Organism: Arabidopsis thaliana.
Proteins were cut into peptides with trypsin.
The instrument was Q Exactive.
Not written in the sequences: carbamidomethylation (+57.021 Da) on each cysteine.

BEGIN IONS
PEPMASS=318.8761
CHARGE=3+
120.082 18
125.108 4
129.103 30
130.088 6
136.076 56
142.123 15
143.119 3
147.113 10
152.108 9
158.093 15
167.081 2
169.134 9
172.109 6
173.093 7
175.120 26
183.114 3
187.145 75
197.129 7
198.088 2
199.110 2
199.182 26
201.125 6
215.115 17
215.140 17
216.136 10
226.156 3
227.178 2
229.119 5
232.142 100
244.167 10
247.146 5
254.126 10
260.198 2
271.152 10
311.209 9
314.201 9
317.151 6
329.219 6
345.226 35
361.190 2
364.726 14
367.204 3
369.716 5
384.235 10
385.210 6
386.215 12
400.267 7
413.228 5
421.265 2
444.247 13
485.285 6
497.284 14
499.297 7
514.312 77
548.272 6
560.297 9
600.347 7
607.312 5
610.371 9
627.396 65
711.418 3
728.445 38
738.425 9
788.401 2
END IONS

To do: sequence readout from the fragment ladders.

The precursor ion (m/z 318.8761, charge 3+) has a neutral mass of 953.606 Da.

y ladder as read from the C-terminus, with water plus a proton (19.018) as the base:
y1 147.113: +128.095 = K
y2 244.167: +97.054 = P
y3 400.267: +156.100 = R
y4 514.312: +114.045 = N
y5 627.396: +113.084 = L/I
y6 728.445: +101.049 = T
From the end of the y ladder to the whole peptide (MH+): 226.17 = a mass that would fit L/I + L/I

What the steps support is <gap 226.17>TLNRPK; they leave the rest open. Each L may be isoleucine.

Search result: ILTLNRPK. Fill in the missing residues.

- IL: calculated 226.168, observed 226.17
Whole peptide: calculated 953.602 Da, measured 953.606.

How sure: 99%
Explained peaks: 129.10 y_1-H2O, 130.09 y_1-NH3, 147.11 y_1, 199.18 a_2, 226.16 y_2-H2O, 227.18 b_2, 244.17 y_2, 314.20 y_5^2, 364.73 y_6^2, 384.24 internal-LNR, 400.27 y_3, 421.27 y_7^2, 485.29 internal-TLNR, 497.28 y_4-NH3, 514.31 y_4, 610.37 y_5-NH3, 627.40 y_5, 711.42 y_6-NH3, 728.45 y_6